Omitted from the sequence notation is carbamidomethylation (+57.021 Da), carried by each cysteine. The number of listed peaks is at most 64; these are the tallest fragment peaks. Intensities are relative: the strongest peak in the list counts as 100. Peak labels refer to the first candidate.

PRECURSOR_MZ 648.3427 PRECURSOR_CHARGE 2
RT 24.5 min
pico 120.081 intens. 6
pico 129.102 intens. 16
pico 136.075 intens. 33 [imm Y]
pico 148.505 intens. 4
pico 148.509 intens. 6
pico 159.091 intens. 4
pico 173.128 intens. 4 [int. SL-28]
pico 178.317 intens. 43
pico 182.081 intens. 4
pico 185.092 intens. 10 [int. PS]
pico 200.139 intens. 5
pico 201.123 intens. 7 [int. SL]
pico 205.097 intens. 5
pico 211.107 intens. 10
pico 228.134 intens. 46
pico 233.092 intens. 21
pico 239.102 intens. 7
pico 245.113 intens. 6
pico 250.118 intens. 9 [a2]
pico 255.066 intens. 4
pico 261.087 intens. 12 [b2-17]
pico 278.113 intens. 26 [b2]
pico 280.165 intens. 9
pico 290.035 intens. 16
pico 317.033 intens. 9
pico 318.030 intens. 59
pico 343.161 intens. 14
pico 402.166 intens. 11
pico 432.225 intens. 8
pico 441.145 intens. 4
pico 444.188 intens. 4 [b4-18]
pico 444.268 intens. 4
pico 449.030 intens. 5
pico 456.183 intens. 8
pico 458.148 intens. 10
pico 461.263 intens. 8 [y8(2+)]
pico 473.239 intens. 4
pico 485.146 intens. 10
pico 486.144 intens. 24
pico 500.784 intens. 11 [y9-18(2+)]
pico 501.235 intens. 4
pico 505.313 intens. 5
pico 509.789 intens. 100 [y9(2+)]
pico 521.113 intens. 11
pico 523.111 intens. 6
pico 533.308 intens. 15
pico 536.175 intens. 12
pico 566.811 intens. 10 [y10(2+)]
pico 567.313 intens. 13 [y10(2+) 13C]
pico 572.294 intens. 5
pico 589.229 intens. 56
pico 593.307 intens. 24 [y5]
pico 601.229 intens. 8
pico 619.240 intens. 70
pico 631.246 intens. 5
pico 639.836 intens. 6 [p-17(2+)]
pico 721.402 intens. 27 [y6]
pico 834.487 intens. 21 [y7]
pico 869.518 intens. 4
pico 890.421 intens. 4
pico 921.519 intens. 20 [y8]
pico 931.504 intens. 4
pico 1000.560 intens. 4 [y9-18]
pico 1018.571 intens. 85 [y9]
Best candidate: YNPSLKSRVTM, 99%
Modified residues: none
Chemical formula: C56H94N16O17S
Calculated mass: 1294.6704 Da
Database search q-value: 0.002
Neutral mass: 1294.671 Da
Stretches of unproven order: S7-M11

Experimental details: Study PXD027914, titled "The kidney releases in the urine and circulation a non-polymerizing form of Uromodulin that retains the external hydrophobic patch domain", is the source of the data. Sample source (organism): Homo sapiens. Conditions of this sample: method: Orbitrap Fusion Lumos, chymotrypsin digest, EThcD. Proteolysis: chymotrypsin. For these spectra the fragmentation method was HCD.